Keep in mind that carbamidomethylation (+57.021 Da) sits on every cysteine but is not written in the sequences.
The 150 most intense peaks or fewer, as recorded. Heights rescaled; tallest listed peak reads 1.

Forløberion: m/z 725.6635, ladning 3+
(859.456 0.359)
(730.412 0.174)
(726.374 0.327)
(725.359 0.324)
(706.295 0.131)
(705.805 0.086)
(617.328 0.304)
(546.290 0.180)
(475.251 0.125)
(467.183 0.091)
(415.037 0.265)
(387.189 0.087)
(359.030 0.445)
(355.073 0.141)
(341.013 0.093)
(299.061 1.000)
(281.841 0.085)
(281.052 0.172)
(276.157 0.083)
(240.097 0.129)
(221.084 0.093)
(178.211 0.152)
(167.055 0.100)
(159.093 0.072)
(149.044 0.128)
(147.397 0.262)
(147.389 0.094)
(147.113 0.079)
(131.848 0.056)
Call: QQENSHWSM(ox)TAELAAAQEK, fairly confident, 90%
Modified residues: oxidation on M9; Share of listed intensity explained: 31%; Cleavages seen: 7 of 18; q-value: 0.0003; Precursor neutral mass: 2173.969 Da; Order not fixed by the main ion series: Q1-A11, A16-Q17
Peak labels: 859.46 y8, 617.33 y6, 546.29 y5, 730.41 y7, 706.30 b6-H2O, 240.10 b2-NH3, 475.25 y4, 387.19 y3-NH3, 276.16 y2, 147.11 y1, 159.09 immonium W

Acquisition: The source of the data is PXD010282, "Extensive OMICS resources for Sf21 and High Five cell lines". Species listed for the study: Spodoptera frugiperda and Trichoplusia ni. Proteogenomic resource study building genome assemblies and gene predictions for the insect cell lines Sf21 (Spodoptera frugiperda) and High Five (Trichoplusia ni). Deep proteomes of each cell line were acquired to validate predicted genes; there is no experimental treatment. Sample conditions: strain: High Five; material: cells; extract: tryptic peptides, high pH reversed-phase prefractionated; method: MaxQuant Andromeda peak list, HCD FTMS. Digestion was done with trypsin. Peaks come from MaxQuant's processed lists, in which most multiply charged fragments are given as 1+.